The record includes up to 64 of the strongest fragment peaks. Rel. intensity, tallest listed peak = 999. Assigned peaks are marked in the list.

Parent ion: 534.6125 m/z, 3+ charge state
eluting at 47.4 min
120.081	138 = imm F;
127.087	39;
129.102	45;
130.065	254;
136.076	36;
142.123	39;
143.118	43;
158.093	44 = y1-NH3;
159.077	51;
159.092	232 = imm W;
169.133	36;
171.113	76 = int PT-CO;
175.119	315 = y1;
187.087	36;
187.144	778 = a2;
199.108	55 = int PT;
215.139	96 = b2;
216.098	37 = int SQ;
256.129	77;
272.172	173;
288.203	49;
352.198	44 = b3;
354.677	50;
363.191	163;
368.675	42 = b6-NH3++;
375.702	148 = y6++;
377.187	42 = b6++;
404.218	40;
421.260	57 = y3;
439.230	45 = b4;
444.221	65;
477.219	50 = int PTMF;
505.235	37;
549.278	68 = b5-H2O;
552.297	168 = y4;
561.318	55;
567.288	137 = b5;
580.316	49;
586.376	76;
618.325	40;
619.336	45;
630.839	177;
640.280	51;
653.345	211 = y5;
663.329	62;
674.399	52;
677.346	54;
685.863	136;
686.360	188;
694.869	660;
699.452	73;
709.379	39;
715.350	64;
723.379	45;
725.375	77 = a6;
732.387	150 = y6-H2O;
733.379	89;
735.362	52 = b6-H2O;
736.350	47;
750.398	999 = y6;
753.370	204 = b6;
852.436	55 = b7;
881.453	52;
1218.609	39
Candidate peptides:
  ITHSQWVPTMFVR (prob. 99%)
Elemental formula: C74H112N20O18S
Theoretical neutral mass: 1600.8184 Da
Precursor mass error: -1.7 ppm
Explained intensity: 56%
Backbone bonds with an ion: 10 of 12
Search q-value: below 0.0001
Species: Frankia alni
Measured neutral mass: 1600.816 Da

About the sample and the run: Source species: Frankia alni ACN14a. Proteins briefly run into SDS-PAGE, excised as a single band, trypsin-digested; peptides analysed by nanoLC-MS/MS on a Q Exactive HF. Sample details: strain: ACN14a. The sample was digested using trypsin.